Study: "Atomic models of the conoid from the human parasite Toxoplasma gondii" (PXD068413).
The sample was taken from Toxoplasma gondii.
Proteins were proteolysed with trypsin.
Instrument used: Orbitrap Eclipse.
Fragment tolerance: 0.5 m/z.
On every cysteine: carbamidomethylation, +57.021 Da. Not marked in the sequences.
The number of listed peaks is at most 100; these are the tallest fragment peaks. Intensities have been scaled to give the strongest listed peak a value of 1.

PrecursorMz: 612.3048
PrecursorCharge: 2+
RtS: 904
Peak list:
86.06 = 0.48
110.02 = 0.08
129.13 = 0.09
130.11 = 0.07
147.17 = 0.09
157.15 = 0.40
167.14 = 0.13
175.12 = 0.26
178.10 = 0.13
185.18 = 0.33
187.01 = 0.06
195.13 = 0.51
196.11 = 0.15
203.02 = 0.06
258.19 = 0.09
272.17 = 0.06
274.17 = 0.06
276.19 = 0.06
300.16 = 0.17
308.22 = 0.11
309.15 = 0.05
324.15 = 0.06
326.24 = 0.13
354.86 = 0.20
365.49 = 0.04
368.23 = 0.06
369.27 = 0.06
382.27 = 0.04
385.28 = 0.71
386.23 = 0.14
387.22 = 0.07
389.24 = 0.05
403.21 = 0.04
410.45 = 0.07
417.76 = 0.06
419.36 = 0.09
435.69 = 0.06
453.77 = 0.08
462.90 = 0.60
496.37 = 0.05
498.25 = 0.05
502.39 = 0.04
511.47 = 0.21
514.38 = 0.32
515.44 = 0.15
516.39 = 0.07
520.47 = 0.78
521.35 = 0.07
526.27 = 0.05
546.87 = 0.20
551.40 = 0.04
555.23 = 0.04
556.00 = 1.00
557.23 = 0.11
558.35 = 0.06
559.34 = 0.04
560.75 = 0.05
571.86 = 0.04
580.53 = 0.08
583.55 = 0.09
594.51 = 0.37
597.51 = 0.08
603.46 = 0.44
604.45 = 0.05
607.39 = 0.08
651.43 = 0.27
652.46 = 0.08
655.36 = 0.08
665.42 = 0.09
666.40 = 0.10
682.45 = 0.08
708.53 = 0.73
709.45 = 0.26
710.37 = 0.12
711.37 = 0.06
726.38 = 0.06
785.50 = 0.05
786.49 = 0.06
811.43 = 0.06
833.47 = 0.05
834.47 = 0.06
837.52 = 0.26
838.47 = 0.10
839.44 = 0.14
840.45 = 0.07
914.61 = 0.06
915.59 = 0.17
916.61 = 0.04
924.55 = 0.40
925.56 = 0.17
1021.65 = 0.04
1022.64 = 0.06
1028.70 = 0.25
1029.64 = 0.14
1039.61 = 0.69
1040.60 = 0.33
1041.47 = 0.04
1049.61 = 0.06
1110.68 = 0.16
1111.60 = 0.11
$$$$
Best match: LADSEGHEPIR
Confidence in the match: secure, 99%
Other contenders: -
Chemical formula: C51H82N16O19; Theoretical neutral mass: 1222.5942 Da; Share of listed intensity explained: 65%; Cleavages seen: 9 of 10; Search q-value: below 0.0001; Residues whose order the peaks leave open: P9-I10
Peak identities: 175.12 (y1 +R); 385.28 (y3 +PI); 514.38 (y4 +E); 651.43 (y5 +H); 326.24 (y5(2+)); 708.53 (y6 +G); 354.86 (y6(2+)); 837.52 (y7 +E); 419.36 (y7(2+)); 924.55 (y8 +S); 462.90 (y8(2+)); 1039.61 (y9 +D); 520.47 (y9(2+)); 1110.68 (y10 +A); 556.00 (y10(2+)); 185.18 (b2 +LA); 300.16 (b3 +D); 387.22 (b4 +S); 839.44 (b8); 1049.61 (b10 +PI); 368.23 (y3-NH3); 496.37 (y4-H2O); 511.47 (y9-H2O(2+)); 546.87 (y10-H2O(2+)); 167.14 (b2-H2O); 498.25 (b5-H2O); 555.23 (b6-H2O); 157.15 (a2); 272.17 (a3); 811.43 (a8); 603.46 (p-H2O(2+)); 110.02 (Imm-H); 386.23 (y3+i); 652.46 (y5+i); 709.45 (y6+i); 838.47 (y7+i); 840.45 (b8+i); 925.56 (y8+i); 1040.60 (y9+i); 1111.60 (y10+i)